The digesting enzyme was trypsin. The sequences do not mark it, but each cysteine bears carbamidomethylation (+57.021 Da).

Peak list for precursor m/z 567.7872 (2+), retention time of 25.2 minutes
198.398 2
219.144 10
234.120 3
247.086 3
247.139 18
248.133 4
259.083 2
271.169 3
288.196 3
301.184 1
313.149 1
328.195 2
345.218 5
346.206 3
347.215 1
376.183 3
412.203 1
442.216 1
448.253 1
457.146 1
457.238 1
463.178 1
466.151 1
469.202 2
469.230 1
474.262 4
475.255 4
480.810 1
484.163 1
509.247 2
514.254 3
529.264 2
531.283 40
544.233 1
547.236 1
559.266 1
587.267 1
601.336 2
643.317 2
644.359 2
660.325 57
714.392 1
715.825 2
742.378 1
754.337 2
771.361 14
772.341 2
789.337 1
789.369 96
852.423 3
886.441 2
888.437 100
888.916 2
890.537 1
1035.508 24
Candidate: no peptide assigned